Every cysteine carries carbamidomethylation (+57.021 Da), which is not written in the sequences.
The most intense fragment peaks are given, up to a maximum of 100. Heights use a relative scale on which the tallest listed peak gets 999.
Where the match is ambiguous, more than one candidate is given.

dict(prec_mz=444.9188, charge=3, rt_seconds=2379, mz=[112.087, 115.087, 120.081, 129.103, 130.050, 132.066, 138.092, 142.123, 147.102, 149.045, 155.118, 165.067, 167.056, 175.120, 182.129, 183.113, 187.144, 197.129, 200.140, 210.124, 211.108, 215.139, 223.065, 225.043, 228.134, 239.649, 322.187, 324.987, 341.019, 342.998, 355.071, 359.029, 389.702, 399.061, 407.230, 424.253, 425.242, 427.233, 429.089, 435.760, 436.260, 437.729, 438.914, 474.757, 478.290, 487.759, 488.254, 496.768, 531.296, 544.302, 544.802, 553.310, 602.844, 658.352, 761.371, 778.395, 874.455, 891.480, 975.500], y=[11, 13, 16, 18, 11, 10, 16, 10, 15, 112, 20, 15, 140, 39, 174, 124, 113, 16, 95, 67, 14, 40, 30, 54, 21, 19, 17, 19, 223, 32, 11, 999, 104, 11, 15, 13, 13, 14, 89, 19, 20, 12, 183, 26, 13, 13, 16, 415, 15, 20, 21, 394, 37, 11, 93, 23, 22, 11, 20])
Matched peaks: 175.120 (y1); 322.187 (y2); 478.290 (y3); 239.649 (y3++); 778.395 (y6); 389.702 (y6++); 891.480 (y7); 496.768 (y8++); 553.310 (y9++); 602.844 (y10++); 228.134 (b2); 761.371 (y6-NH3); 874.455 (y7-NH3); 437.729 (y7-NH3++); 975.500 (y8-NH3); 487.759 (y8-H2O++); 488.254 (y8-NH3++); 544.302 (y9-H2O++); 544.802 (y9-NH3++); 210.124 (b2-H2O); 211.108 (b2-NH3); 424.253 (b4-H2O); 425.242 (b4-NH3); 200.140 (a2); 438.914 (precursor-H2O+++); 187.144 (internal IT-CO); 197.129 (internal IT-H2O); 215.139 (internal IT); 112.087 (imm. R-NH3); 120.081 (imm. F)
Suggested sequence: QVITIGNERFR
Estimated confidence: 0.99
Calculated monoisotopic mass: 1331.7310 Da | Precursor mass error: +2.7 ppm | Explained intensity: 45% | Backbone bonds with an ion: 8 of 10 | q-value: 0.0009 | Measured neutral mass: 1331.735 Da

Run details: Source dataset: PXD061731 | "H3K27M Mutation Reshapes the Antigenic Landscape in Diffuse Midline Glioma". Sample species: Homo sapiens. Experimental condition: strain: BT245; material: cells; genotype: H3K27M mutant (parental); health: diffuse midline glioma, H3K27-altered; treatment: untreated; medium: tumour stem medium; extract: HLA class I immunoprecipitation (W6/32). These are peptides measured without any protease digest. Acquisition details: instrument Orbitrap Exploris 480, fragmentation HCD.